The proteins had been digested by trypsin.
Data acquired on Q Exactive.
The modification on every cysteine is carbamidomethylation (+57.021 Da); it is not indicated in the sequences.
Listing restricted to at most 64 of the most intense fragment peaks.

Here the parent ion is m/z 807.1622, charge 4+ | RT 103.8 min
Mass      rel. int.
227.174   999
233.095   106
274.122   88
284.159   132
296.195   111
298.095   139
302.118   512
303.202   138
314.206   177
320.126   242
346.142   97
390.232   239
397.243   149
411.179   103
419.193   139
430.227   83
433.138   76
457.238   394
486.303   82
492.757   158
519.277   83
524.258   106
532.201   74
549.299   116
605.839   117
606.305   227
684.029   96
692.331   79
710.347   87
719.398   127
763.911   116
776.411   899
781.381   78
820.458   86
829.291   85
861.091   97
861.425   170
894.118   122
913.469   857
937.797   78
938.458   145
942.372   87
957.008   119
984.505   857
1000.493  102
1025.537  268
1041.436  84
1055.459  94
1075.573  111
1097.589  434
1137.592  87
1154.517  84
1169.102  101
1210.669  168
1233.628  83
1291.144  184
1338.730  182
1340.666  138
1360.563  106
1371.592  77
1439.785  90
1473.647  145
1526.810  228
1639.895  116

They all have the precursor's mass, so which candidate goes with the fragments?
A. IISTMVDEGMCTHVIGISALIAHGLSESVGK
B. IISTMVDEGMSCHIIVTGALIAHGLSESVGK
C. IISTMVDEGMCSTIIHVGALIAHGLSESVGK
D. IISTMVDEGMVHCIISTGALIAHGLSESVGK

Choice D, IISTMVDEGMVHCIISTGALIAHGLSESVGK. Matched fragment ions of the b and y series: 24 for A, 26 for B, 25 for C and 34 for D.

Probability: 0.99
Matched peaks:
- y3, 303.20
- y4, 390.23
- y5, 519.28
- y6, 606.31
- y7, 719.40
- y8, 776.41
- y9, 913.47
- y9²⁺, 457.24
- y10, 984.51
- y10²⁺, 492.76
- y11, 1097.59
- y11²⁺, 549.30
- y12, 1210.67
- y12²⁺, 605.84
- y14, 1338.73
- y15, 1439.79
- y16, 1526.81
- y16²⁺, 763.91
- y17, 1639.90
- y17²⁺, 820.46
- y19²⁺, 957.01
- y20²⁺, 1025.54
- y20³⁺, 684.03
- y23²⁺, 1169.10
- y24²⁺, 1233.63
- y25²⁺, 1291.14
- y25³⁺, 861.09
- y26²⁺, 1340.67
- y26³⁺, 894.12
- y27³⁺, 937.80
- y29³⁺, 1000.49
- b2, 227.17
- b3, 314.21
- b13, 1473.65
- b3-H2O, 296.20
- b4-H2O, 397.24
- internal TM, 233.10
- internal CI, 274.12
- internal HC, 298.10
- internal STM-H2O, 302.12
- internal STM, 320.13
- internal MVD, 346.14
- internal HCI, 411.18
- internal STMV, 419.19
- internal DEGM, 433.14
- y25³⁺+i, 861.43